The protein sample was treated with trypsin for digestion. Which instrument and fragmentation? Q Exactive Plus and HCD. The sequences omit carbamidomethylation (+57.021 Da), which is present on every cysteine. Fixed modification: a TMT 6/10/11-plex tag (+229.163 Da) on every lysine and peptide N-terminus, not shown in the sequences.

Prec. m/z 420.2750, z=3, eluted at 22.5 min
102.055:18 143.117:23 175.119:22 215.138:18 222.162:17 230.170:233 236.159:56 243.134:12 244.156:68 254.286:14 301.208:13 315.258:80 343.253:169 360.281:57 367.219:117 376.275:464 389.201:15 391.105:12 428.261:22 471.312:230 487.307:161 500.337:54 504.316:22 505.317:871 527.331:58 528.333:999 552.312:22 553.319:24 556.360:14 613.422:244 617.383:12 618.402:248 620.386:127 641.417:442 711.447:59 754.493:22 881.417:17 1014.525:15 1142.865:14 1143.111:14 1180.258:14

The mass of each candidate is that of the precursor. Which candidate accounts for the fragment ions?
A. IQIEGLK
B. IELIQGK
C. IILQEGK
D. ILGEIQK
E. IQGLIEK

Option E.

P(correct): 0.99
Assigned peaks: y1 (376.275), y2 (505.317), y3 (618.402), b1 (343.253), b2 (471.312), b3 (528.333), b4 (641.417), b5 (754.493), y2-H2O (487.307), y2-H2O++ (244.156), a1 (315.258), a3 (500.337), a4 (613.422), internal-IE-CO (215.138), internal-IE (243.134), imm. E (102.055), whole tag (230.170)